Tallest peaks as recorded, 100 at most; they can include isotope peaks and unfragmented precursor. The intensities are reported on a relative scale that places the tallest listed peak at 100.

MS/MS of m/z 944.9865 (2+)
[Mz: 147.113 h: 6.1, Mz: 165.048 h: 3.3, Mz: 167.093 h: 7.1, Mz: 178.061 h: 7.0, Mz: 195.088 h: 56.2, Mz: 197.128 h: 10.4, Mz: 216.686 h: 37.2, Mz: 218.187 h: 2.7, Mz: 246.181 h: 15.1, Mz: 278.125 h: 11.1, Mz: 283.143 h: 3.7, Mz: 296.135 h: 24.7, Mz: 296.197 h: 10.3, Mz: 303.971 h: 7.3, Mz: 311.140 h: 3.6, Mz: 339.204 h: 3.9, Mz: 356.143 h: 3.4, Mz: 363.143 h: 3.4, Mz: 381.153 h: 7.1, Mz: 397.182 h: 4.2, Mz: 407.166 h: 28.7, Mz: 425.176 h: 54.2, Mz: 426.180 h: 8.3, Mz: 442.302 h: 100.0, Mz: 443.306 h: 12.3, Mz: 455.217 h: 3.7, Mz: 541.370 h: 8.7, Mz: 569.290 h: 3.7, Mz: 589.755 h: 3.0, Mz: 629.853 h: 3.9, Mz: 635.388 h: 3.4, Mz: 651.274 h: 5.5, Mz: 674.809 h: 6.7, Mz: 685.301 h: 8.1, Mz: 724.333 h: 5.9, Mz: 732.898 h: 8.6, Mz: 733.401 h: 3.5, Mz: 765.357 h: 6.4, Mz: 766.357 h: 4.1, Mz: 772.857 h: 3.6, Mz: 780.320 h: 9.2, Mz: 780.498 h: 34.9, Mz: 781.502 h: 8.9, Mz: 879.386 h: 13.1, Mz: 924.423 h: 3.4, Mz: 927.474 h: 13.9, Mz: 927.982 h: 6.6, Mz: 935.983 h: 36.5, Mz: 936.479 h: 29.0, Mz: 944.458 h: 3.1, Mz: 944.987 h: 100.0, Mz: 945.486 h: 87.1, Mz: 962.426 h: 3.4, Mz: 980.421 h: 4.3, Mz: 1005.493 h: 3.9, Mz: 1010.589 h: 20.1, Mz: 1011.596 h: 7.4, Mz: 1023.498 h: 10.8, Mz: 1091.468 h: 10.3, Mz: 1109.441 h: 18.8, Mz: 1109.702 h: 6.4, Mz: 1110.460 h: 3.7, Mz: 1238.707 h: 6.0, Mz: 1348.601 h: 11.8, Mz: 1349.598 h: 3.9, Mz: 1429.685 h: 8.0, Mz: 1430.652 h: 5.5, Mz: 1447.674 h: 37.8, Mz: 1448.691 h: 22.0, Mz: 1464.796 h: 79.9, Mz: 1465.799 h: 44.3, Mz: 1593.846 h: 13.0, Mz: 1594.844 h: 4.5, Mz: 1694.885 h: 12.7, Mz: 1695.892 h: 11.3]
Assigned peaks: 147.113 = y1 | 167.093 = a2 | 195.088 = b2 | 197.128 = internal-VP | 246.181 = y2 | 278.125 = b3-H2O | 296.135 = b3 | 296.197 = internal-VPV | 339.204 = internal-PAAV | 356.143 = internal-EPE | 397.182 = a4 | 407.166 = b4-H2O | 425.176 = b4 | 426.180 = b4+i | 442.302 = y4 | 443.306 = y4+i | 455.217 = internal-PEEV | 541.370 = y5 | 651.274 = b6 | 674.809 = b13(2+) | 685.301 = internal-PEEVTE | 724.333 = b14(2+) | 732.898 = y14(2+) | 733.401 = y14(2+)+i | 772.857 = b15(2+) | 780.320 = b7 | 780.498 = y8 | 781.502 = y8+i | 879.386 = b8 | 935.983 = parent-H2O(2+) | 936.479 = parent-H2O(2+)+i | 944.987 = parent(2+) | 945.486 = parent(2+)+i | 962.426 = b9-H2O | 980.421 = b9 | 1010.589 = y10 | 1011.596 = y10+i | 1091.468 = b10-H2O | 1238.707 = y12 | 1348.601 = b13 | 1349.598 = b13+i | 1447.674 = b14 | 1464.796 = y14 | 1465.799 = y14+i | 1593.846 = y15 | 1594.844 = y15+i | 1694.885 = y16 | 1695.892 = y16+i
Proposed peptides:
1. GHTEPEEVTEPAAVPVVK [99%]
Mass error: +0.3 ppm
Matched intensity: 83%
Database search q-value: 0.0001
Protein: Uncharacterized protein cngb1a isoform X1 (cngb1a, A0A8M3AS70)
Location: 126-143
Order taken from the database: G1-H2, P5-E6, P11-A13

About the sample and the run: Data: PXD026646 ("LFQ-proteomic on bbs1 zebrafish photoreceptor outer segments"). Origin (species): Danio rerio. Outer segments isolated from dissected retinae, sucrose gradient enrichment, iST kit digestion (trypsin), iRT spike-in; nanoLC C18 (M-Class) on Q Exactive HF-X, DDA top20 HCD, label-free quantification. Sample details: material: photoreceptor outer segments (retina); genotype: bbs1 knockout; time: adult, 5 months; extract: sucrose gradient enriched outer segments. The sample was digested using trypsin. Fragmented by HCD.